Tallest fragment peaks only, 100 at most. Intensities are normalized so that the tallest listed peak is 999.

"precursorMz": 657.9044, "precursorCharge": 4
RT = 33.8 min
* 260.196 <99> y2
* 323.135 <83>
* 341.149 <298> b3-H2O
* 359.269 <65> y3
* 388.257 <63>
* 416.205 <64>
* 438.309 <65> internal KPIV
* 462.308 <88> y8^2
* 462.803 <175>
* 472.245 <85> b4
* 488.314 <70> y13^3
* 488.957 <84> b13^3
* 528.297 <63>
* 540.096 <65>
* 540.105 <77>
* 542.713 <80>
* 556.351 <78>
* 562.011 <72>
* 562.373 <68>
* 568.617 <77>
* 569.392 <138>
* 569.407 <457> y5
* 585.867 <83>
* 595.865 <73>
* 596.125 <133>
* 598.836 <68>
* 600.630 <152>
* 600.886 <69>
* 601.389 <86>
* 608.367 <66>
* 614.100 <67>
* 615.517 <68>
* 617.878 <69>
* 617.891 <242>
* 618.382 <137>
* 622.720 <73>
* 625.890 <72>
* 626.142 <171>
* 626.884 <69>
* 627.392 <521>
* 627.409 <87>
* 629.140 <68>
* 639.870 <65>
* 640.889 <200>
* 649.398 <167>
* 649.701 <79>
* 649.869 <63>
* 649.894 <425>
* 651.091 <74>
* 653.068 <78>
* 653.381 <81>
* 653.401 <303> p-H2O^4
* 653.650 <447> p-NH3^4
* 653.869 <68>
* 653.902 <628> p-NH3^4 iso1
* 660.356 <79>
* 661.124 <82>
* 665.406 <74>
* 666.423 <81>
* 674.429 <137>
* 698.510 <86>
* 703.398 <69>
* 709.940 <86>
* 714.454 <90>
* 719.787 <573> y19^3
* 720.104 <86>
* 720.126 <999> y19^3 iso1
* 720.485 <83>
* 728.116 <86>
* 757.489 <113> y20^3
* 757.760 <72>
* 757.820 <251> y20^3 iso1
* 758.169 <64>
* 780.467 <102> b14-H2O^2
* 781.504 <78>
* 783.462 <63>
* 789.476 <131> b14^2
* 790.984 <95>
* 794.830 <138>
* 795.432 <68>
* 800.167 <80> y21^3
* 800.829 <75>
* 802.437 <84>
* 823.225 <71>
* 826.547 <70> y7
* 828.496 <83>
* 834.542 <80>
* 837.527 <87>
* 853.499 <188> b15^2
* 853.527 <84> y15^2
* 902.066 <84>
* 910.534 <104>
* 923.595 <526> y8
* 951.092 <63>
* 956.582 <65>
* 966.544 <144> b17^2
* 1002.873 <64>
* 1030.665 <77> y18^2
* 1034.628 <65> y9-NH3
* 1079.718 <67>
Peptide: ETQIPLKLSRQGLLQPEKPIVLK (prob. 0.50); alternatively ETQIPLKLSRQGILQPEKPIVLK (prob. 0.50)
The I/L forms fit the peaks equally well.

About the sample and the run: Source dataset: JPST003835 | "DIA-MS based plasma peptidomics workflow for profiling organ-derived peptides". organism=Mus musculus. Experimental condition: material: liver; extract: endogenous peptide extract. Keep in mind that nobody digested this sample with a protease before measuring it. Measured on timsTOF HT.